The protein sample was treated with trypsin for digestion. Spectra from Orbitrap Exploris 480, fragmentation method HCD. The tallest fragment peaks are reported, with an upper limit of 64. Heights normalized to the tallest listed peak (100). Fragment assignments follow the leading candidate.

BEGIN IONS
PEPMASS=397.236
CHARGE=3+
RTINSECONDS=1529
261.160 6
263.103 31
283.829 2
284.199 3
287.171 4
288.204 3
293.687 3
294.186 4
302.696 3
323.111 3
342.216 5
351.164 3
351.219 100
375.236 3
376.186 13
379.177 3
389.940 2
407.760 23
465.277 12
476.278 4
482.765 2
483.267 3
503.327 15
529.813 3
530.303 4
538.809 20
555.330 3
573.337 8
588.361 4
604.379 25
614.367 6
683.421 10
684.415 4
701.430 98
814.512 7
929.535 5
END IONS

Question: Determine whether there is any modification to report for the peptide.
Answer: No modifications to list.

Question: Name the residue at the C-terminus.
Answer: Lysine (K).

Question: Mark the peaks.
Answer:
y6++	351.219
y6	701.430
int(FD)	263.103
y5	604.379
y7++	407.760
y9++	538.809
y4	503.327
b3	376.186
y8++	465.277
y6-H2O	683.421
y7	814.512
b2	261.160
y8	929.535
y6-H2O++	342.216
y5++	302.696
y5-H2O++	293.687

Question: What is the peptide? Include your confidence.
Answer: LFDLPTSLRK, 0.99

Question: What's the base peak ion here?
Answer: m/z 351.219, ion y6++, the last 6 residues (PTSLRK), charge 2+.

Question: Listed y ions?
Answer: y4, y5, y6, y7, y8 and y9.

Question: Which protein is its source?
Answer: arsenite-transporting ATPase (MXAN_4041, Q1D553), residues 155 to 164.

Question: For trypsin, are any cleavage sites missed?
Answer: 1 missed: after R9.